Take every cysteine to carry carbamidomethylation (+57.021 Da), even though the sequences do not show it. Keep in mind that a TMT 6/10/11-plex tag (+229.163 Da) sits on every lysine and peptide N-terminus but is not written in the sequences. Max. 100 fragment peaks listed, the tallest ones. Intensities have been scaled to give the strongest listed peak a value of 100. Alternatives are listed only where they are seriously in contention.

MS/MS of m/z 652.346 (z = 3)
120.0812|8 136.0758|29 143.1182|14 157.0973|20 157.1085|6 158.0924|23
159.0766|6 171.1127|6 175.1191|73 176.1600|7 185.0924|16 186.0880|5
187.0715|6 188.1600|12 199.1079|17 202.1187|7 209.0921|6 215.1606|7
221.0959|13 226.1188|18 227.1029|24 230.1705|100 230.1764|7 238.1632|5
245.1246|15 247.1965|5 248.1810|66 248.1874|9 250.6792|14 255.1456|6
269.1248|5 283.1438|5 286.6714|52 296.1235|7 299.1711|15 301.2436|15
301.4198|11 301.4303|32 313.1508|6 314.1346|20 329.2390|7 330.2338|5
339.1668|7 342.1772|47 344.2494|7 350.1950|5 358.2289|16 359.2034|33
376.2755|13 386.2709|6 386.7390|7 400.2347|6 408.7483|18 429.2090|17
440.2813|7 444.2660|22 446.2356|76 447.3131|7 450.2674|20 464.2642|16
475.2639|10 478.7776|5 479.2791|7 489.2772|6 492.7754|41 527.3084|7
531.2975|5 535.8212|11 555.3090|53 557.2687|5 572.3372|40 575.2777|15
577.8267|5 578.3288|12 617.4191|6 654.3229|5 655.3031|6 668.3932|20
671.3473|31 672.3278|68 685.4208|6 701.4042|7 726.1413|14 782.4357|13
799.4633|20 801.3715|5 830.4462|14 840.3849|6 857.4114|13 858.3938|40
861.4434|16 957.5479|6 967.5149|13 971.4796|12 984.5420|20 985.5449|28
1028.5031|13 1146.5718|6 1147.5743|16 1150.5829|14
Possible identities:
- RADLNQGIGEPQ(deam)SPSR: 99%
PTMs: deamidation on Q12; Calculated monoisotopic mass: 1954.0071 Da; Share of listed intensity explained: 61%; Organism: Mus musculus; Order not shown by the fragments: A2-D3, P14-S15
Peak labels:
143.1182,int(GI-CO)
157.0973,int(SP-CO)
157.1085,y1-H2O
158.0924,y1-NH3
159.0766,int(AD-CO)
171.1127,int(GI)
175.1191,y1
185.0924,int(SP)
186.0880,int(QG)
187.0715,int(AD)
199.1079,int(EP-CO)
209.0921,int(EP-H2O)
227.1029,int(EP)
230.1705,cleaved tag
245.1246,y2-NH3
286.6714,b3++
296.1235,int(PQ(deam)S-H2O)
299.1711,int(QGI)
314.1346,int(PQ(deam)S)
342.1772,y3-NH3
359.2034,y3
386.2709,b1
400.2347,b5++
429.2090,y4-NH3
440.2813,b2-NH3
446.2356,y4
464.2642,b6++
492.7754,b7++
555.3090,b3-NH3
557.2687,y5-H2O
572.3372,b3
575.2777,y5
577.8267,b9++
654.3229,y6-H2O
655.3031,y6-NH3
668.3932,b4-NH3
672.3278,y6
685.4208,b4
782.4357,b5-NH3
799.4633,b5
801.3715,y7
840.3849,y8-H2O
858.3938,y8
967.5149,b7-NH3
971.4796,y9
984.5420,b7
1028.5031,y10

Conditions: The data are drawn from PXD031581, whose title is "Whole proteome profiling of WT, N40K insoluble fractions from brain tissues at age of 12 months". Derived from Mus musculus. Conditions of this sample: run type: fraction series; material: hippocampus; time: 12 months of age; extract: RIPA-insoluble fraction (8 M urea, 2% SDS); tmt mix: wild type and N40K transgenic; fraction: 30. The protease here was trypsin. Peptides were fragmented with HCD and the spectra were recorded on Q Exactive HF.